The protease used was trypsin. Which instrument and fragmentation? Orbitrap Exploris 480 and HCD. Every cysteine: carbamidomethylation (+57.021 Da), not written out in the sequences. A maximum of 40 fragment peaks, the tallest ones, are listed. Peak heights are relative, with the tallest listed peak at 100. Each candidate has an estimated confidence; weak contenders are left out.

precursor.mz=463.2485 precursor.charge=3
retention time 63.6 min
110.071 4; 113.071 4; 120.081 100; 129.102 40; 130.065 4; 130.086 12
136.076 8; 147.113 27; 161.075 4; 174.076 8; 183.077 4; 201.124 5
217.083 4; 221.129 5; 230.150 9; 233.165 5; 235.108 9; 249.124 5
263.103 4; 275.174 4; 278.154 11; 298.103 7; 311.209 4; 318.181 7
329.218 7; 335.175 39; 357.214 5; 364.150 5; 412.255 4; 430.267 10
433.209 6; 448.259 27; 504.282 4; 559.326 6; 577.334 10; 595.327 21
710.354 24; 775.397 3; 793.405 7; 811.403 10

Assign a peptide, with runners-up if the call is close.
TKVTFTDFLGMK
Match probability: 99%
Close rivals: nothing close

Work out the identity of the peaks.
147.113 y1, 278.154 y2, 335.175 y3, 448.259 y4, 595.327 y5, 710.354 y6, 811.403 y7, 230.150 b2, 329.218 b3, 430.267 b4, 577.334 b5, 793.405 b7, 129.102 y1-H2O, 130.086 y1-NH3, 311.209 b3-H2O, 412.255 b4-H2O, 559.326 b5-H2O, 775.397 b7-H2O, 201.124 int. VT, 217.083 int. TD, 221.129 int. TF-CO, 235.108 int. DF-CO, 249.124 int. TF, 263.103 int. DF, 318.181 int. FLG, 364.150 int. FTD, 433.209 int. DFLG, 120.081 Imm-F